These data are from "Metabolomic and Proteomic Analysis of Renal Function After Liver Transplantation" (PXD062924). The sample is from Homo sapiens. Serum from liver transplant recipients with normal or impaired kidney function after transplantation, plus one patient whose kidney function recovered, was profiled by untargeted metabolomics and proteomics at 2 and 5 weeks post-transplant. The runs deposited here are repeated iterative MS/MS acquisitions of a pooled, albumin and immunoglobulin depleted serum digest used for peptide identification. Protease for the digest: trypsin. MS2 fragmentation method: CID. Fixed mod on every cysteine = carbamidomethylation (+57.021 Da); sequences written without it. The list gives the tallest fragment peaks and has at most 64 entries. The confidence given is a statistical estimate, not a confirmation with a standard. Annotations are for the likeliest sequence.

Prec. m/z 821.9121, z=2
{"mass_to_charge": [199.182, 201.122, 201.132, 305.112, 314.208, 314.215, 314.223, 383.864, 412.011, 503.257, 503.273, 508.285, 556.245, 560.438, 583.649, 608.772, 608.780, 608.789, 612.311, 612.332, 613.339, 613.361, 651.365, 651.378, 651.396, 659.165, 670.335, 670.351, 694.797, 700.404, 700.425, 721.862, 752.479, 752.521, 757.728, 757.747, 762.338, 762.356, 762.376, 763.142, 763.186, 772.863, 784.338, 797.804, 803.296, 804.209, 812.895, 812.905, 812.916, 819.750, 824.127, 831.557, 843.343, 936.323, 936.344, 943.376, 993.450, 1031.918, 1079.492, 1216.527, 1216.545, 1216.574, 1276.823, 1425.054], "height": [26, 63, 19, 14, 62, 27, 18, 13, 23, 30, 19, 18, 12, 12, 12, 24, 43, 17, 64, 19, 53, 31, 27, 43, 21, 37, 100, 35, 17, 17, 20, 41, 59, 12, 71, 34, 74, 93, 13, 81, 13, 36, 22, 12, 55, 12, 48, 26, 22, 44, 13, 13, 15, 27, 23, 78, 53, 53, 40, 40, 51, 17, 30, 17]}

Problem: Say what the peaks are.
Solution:
* 503.26 = y4
* 1079.49 = y10
* 1216.55 = y11 +H
* 608.77 = y11²⁺
* 721.86 = y13²⁺ +IL
* 201.12 = b2 +TV
* 314.21 = b3 +I
* 651.38 = b6 +LHS
* 670.34 = b13²⁺
* 762.38 = y14-H2O²⁺
* 812.91 = p-H2O²⁺

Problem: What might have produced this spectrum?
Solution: TVILHSGSDMVQAER
Reliability: 99%